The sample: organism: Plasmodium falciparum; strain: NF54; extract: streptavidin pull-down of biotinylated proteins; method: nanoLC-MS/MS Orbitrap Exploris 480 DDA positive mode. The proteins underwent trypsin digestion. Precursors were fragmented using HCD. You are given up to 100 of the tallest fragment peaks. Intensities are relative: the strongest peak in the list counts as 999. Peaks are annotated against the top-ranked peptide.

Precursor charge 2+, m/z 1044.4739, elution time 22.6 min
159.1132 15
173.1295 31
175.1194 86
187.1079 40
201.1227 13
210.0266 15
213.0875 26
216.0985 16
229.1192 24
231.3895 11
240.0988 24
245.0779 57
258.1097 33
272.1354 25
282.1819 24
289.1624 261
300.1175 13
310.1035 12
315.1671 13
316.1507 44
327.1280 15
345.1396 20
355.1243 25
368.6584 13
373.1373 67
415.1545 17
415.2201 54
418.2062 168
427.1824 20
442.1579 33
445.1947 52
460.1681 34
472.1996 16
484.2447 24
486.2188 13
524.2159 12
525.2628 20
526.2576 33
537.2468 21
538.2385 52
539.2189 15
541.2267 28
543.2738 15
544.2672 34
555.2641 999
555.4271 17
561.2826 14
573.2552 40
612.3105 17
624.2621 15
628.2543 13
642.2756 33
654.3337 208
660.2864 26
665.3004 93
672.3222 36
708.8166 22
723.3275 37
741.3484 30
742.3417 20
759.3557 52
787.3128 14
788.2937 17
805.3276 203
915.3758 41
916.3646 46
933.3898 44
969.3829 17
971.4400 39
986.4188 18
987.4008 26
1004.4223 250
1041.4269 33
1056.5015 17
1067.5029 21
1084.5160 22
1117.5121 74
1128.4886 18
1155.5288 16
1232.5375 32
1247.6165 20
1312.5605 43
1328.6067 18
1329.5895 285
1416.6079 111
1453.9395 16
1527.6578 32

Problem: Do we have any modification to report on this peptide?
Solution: Yes, the peptide carries trioxidation on C13.

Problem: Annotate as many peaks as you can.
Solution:
- y1 +R, 175.1194
- y2 +N, 289.1624
- y3 +E, 418.2062
- y4 +H, 555.2641
- y5 +V, 654.3337
- y6 +C[Trioxidation], 805.3276
- y7 +Q, 933.3898
- y8 +A, 1004.4223
- y9 +I, 1117.5121
- y10 +D, 1232.5375
- y11 +P, 1329.5895
- y11 2+, 665.3004
- y12 +S, 1416.6079
- y12 2+, 708.8166
- b2 +VS, 187.1079
- b4 +ID, 415.2201
- b5 +E, 544.2672
- b6 +Q, 672.3222
- b7 +S, 759.3557
- b9 +PD, 971.4400
- b10 +I, 1084.5160
- y2-NH3, 272.1354
- y4-H2O, 537.2468
- y4-NH3, 538.2385
- y6-H2O, 787.3128
- y6-NH3, 788.2937
- y7-H2O, 915.3758
- y7-NH3, 916.3646
- y8-H2O, 986.4188
- y8-NH3, 987.4008
- y11-NH3, 1312.5605
- y13-NH3, 1527.6578
- b3-H2O, 282.1819
- b5-H2O, 526.2576
- b7-H2O, 741.3484
- b10-NH3, 1067.5029
- a2, 159.1132
- internal SI-CO, 173.1295
- internal SI, 201.1227
- internal PD, 213.0875
- internal QS, 216.0985
- internal ID, 229.1192
- internal EQ-H2O, 240.0988
- internal DE, 245.0779
- internal EQ, 258.1097
- internal SPD, 300.1175
- internal SID, 316.1507
- internal EQS, 345.1396
- internal DEQ-H2O, 355.1243
- internal DEQ, 373.1373
- internal SIDE, 445.1947
- internal DEQS, 460.1681
- internal IDEQ, 486.2188

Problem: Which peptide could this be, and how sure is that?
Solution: VSIDEQSPDIAQC[Trioxidation]VHENR [90%]

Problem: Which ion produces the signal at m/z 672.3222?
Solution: Ion: b6. m/z: 672.3222. Corresponds to the first 6 residues (VSIDEQ), charge 1+.

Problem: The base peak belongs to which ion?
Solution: m/z 555.2641: y4, the last 4 residues (HENR), charge 1+.